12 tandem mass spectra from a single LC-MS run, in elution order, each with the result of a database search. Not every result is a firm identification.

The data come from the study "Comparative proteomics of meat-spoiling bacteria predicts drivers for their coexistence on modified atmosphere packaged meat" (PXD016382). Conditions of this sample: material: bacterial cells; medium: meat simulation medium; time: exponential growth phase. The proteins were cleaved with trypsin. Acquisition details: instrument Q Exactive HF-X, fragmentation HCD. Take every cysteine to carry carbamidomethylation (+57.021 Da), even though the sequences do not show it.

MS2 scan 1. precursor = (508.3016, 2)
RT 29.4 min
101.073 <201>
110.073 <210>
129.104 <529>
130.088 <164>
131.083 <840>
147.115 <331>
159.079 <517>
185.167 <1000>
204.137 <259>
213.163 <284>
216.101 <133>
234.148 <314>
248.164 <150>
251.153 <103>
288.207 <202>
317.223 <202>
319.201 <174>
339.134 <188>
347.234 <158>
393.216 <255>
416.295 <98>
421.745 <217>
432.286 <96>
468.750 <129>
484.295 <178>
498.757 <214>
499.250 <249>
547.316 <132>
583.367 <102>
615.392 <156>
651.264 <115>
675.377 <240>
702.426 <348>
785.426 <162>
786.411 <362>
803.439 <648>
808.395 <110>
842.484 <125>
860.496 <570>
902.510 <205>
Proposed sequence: IVQQDLATK, probability 0.99
PTMs: none
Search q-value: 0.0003
Interpreted peaks: 101.073 (Imm-Q) | 129.104 (y1-H2O+) | 130.088 (y1-NH3+) | 147.115 (y1+) | 185.167 (a2+) | 213.163 (b2+) | 248.164 (y2+) | 319.201 (y3+) | 393.216 (y7-H2O++) | 432.286 (y4+) | 547.316 (y5+) | 675.377 (y6+) | 785.426 (y7-H2O+) | 786.411 (y7-NH3+) | 803.439 (y7+) | 902.510 (y8+)

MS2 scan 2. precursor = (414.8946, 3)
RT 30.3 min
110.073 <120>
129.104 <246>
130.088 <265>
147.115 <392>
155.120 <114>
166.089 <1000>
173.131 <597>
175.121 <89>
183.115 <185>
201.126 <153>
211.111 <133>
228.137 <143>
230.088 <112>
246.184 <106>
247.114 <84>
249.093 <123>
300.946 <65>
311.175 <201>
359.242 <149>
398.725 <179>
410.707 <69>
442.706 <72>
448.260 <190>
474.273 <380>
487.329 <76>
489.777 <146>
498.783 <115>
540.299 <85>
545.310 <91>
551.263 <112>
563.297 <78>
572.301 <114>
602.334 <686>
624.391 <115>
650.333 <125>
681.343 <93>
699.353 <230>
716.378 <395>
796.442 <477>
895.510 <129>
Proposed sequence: VM(ox)TVGDHQLVK, probability 0.99
PTMs: oxidation on M2
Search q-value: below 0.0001
Interpreted peaks: 110.073 (Imm-H) | 129.104 (y1-H2O+) | 130.088 (y1-NH3+) | 147.115 (y1+) | 183.115 (b2-CH4SO+) | 246.184 (y2+) | 247.114 (b2+) | 398.725 (y7++) | 442.706 (b8++) | 448.260 (y8++) | 487.329 (y4+) | 489.777 (y9-H2O++) | 498.783 (y9++) | 540.299 (y10-CH4SO++) | 563.297 (y10-H2O++) | 572.301 (y10++) | 624.391 (y5+) | 796.442 (y7+) | 895.510 (y8+)
Probable co-eluting peptide: LNGADIAR (2+, m/z 415.23): 175.121 (y1+) | 228.137 (b2+) | 359.242 (y3+) | 474.273 (y4+) | 545.310 (y5+) | 602.334 (y6+) | 716.378 (y7+)

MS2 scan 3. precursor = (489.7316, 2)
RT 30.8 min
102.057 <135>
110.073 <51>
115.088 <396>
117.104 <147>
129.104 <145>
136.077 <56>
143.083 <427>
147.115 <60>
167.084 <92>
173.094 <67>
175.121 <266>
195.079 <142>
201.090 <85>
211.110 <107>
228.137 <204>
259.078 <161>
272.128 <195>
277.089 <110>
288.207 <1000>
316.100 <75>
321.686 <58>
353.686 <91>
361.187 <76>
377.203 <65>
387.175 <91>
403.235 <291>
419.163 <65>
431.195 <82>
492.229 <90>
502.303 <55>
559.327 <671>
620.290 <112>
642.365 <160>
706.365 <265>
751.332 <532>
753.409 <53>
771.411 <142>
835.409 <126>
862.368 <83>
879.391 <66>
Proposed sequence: VQMQMGER, probability 0.90
PTMs: none
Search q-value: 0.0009
Interpreted peaks: 102.057 (Imm-E) | 175.121 (y1+) | 211.110 (b2-NH3+) | 228.137 (b2+) | 361.187 (y3+) | 431.195 (y7-H2O++) | 492.229 (y4+) | 620.290 (y5+) | 751.332 (y6+) | 862.368 (y7-NH3+) | 879.391 (y7+)
Probable co-eluting peptide: AAEM(ox)GVDIR (2+, m/z 489.25): 143.083 (b2+) | 272.128 (b3+) | 288.207 (y2+) | 403.235 (y3+) | 419.163 (b4+) | 502.303 (y4+) | 559.327 (y5+) | 706.365 (y6+) | 835.409 (y7+)

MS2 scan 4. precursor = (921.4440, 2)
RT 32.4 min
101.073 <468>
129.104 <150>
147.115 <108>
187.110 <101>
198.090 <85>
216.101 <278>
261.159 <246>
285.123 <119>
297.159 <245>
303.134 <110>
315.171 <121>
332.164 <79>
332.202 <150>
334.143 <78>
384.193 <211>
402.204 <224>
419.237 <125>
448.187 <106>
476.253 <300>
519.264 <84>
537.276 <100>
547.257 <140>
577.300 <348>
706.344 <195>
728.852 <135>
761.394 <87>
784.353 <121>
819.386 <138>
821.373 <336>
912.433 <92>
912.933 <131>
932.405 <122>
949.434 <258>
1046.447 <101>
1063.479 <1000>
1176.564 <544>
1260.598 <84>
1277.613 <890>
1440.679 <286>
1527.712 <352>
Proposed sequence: VSQSYTLNQDETGSANK, probability 0.99
PTMs: none
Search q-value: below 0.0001
Interpreted peaks: 101.073 (Imm-Q) | 129.104 (y1-H2O+) | 147.115 (y1+) | 187.110 (b2+) | 198.090 (int. SQ-H2O) | 216.101 (int. SQ) | 261.159 (y2+) | 285.123 (int. SQS-H2O) | 297.159 (b3-H2O+) | 303.134 (int. SQS) | 315.171 (b3+) | 384.193 (b4-H2O+) | 402.204 (b4+) | 476.253 (y5+) | 547.257 (b5-H2O+) | 577.300 (y6+) | 706.344 (y7+) | 761.394 (b7-H2O+) | 819.386 (y15-H2O++) | 821.373 (y8+) | 912.433 (precursor-H2O++) | 912.933 (precursor-NH3++) | 932.405 (y9-NH3+) | 949.434 (y9+) | 1046.447 (y10-NH3+) | 1063.479 (y10+) | 1176.564 (y11+) | 1260.598 (y12-NH3+) | 1277.613 (y12+) | 1440.679 (y13+) | 1527.712 (y14+)

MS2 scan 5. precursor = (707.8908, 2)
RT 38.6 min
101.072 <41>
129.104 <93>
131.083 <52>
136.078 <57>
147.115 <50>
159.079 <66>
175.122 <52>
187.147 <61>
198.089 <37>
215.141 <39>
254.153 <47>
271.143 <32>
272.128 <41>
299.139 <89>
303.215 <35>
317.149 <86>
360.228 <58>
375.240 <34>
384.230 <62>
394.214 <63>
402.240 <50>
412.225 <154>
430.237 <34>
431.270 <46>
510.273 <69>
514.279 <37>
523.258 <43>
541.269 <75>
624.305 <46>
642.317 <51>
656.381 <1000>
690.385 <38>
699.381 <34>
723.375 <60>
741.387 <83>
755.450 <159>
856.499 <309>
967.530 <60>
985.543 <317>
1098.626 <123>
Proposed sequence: GTGTLETVPGAAGGVK, probability 0.99
PTMs: none
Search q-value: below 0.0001
Interpreted peaks: 129.104 (y1-H2O+) | 131.083 (a2+) | 147.115 (y1+) | 159.079 (b2+) | 187.147 (int. TL-CO) | 198.089 (b3-H2O+) | 215.141 (int. TL) | 254.153 (int. VPG) | 299.139 (b4-H2O+) | 317.149 (b4+) | 360.228 (y4+) | 402.240 (a5+) | 412.225 (b5-H2O+) | 430.237 (b5+) | 431.270 (y5+) | 541.269 (b6-H2O+) | 642.317 (b7-H2O+) | 656.381 (y8+) | 699.381 (precursor-NH3++) | 741.387 (b8-H2O+) | 755.450 (y9+) | 856.499 (y10+) | 967.530 (y11-H2O+) | 985.543 (y11+) | 1098.626 (y12+)

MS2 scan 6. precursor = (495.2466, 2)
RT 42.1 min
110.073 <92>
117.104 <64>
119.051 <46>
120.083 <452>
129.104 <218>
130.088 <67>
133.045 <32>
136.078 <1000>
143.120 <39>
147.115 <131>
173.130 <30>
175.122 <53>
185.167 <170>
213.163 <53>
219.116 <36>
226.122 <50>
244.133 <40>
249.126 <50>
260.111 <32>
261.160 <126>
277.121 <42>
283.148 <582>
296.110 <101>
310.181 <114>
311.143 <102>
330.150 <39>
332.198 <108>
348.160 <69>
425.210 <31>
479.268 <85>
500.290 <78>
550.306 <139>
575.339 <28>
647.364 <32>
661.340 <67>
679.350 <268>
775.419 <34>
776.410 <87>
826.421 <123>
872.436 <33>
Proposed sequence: YFEAFANK, probability 0.99
PTMs: none
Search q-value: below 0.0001
Interpreted peaks: 120.083 (Imm-F) | 129.104 (y1-H2O+) | 130.088 (y1-NH3+) | 136.078 (Imm-Y) | 147.115 (y1+) | 219.116 (int. AF) | 244.133 (y2-NH3+) | 249.126 (int. FE-CO) | 261.160 (y2+) | 277.121 (int. FE) | 283.148 (a2+) | 311.143 (b2+) | 330.150 (int. FEA-H2O) | 332.198 (y3+) | 348.160 (int. FEA) | 479.268 (y4+) | 550.306 (y5+) | 661.340 (y6-H2O+) | 679.350 (y6+) | 826.421 (y7+)

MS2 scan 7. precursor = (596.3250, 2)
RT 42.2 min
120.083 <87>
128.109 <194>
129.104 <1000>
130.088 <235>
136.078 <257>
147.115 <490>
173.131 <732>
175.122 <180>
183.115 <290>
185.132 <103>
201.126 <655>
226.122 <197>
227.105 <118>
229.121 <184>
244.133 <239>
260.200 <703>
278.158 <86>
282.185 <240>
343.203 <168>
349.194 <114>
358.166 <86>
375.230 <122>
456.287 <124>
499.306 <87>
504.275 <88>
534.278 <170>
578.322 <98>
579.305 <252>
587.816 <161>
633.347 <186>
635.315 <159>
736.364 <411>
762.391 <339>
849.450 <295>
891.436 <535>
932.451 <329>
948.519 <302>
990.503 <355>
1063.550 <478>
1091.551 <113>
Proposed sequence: KDVLTMEDLK, probability 0.99
PTMs: none
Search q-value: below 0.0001
Interpreted peaks: 129.104 (y1-H2O+) | 130.088 (y1-NH3+) | 147.115 (y1+) | 226.122 (b2-H2O+) | 227.105 (b2-NH3+) | 229.121 (int. DL) | 244.133 (b2+) | 260.200 (y2+) | 343.203 (b3+) | 358.166 (int. EDL) | 375.230 (y3+) | 456.287 (b4+) | 504.275 (y4+) | 587.816 (precursor-NH3++) | 635.315 (y5+) | 736.364 (y6+) | 849.450 (y7+) | 932.451 (b8+) | 948.519 (y8+) | 1063.550 (y9+)
Probable co-eluting peptide: VTVEEVNAAMK (2+, m/z 595.82): 201.126 (b2+) | 278.158 (y2+) | 349.194 (y3+) | 534.278 (y5+) | 633.347 (y6+) | 762.391 (y7+) | 891.436 (y8+) | 990.503 (y9+) | 1091.551 (y10+)

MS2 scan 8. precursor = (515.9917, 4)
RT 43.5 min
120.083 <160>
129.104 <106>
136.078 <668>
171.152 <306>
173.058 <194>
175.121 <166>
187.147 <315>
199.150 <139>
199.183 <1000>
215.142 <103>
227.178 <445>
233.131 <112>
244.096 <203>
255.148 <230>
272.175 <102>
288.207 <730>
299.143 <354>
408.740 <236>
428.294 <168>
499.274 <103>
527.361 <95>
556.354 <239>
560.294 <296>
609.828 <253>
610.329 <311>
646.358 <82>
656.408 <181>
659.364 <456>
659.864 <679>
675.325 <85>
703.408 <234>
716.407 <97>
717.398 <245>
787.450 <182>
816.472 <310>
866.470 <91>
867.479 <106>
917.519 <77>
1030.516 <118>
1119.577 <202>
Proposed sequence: SPSYYNPIDHMDHSIER, probability 0.60
Interpreted peaks: 136.078 (Imm-Y) | 175.121 (y1+) | 675.325 (y11++)

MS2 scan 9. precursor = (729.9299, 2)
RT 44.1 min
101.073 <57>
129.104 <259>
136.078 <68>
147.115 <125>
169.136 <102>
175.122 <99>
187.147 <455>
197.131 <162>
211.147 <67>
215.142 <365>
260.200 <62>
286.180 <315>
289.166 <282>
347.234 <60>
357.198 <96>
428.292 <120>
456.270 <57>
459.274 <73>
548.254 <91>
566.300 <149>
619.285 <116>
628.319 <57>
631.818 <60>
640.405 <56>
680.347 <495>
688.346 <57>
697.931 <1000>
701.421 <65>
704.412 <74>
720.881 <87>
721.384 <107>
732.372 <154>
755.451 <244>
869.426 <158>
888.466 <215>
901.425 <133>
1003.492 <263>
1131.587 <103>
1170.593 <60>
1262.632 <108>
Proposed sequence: RVLGETVPLM(ox)SLK, probability 0.90
PTMs: oxidation on M10
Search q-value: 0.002
Interpreted peaks: 129.104 (y1-H2O+) | 147.115 (y1+) | 260.200 (y2+) | 347.234 (y3+) | 697.931 (precursor-CH4SO++) | 704.412 (y6+) | 755.451 (b7+)

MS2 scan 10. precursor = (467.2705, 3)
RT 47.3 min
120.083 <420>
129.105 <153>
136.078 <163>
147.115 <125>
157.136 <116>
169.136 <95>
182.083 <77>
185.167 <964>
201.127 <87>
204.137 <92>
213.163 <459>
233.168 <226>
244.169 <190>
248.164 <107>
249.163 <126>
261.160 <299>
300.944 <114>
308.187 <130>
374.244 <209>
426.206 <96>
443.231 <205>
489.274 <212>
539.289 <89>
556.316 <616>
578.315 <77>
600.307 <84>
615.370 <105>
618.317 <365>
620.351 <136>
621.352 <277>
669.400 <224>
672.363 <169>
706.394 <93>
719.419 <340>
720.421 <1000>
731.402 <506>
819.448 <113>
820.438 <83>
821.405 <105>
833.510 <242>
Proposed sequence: KDAQLLLEDIGGK, probability 0.99
PTMs: none
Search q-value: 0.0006
Interpreted peaks: 129.105 (y1-H2O+) | 147.115 (y1+) | 204.137 (y2+) | 261.160 (y3+) | 374.244 (y4+) | 426.206 (b4-NH3+) | 443.231 (b4+) | 489.274 (y5+) | 539.289 (b5-NH3+) | 556.316 (b5+) | 600.307 (y6-H2O+) | 618.317 (y6+) | 669.400 (b6+) | 731.402 (y7+)

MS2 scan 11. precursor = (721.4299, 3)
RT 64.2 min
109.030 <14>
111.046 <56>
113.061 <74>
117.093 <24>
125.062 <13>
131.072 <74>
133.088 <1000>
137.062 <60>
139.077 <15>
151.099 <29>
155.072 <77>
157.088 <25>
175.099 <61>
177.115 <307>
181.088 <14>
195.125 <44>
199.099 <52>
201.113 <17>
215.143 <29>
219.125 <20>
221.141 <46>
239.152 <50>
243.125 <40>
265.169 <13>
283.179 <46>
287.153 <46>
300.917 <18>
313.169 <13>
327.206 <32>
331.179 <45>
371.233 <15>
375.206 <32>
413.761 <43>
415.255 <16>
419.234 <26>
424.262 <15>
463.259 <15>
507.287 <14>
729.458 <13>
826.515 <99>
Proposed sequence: ELPGGIVLTGGAASLPGVIELAK, probability 0.60
Interpreted peaks: 215.143 (a2+) | 413.761 (y8++) | 729.458 (y7+) | 826.515 (y8+)

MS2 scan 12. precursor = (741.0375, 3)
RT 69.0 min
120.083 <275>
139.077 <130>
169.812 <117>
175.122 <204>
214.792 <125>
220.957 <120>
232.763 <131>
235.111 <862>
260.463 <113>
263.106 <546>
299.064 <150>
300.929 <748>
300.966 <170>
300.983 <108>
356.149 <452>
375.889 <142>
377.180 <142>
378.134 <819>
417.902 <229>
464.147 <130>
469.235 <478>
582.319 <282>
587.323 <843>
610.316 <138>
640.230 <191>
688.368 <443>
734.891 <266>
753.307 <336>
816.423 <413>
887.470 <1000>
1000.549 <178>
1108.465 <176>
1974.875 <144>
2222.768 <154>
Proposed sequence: DFDFDLPEELIAQTPLSDR, probability 0.99
PTMs: none
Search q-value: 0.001
Interpreted peaks: 120.083 (Imm-F) | 175.122 (y1+) | 235.111 (a2+) | 263.106 (b2+) | 356.149 (int. PEE) | 377.180 (y3+) | 378.134 (b3+) | 469.235 (int. LPEE) | 582.319 (int. PEELI) | 587.323 (y5+) | 640.230 (b5+) | 688.368 (y6+) | 734.891 (y13++) | 753.307 (b6+) | 816.423 (y7+) | 887.470 (y8+) | 1000.549 (y9+) | 1108.465 (b9+)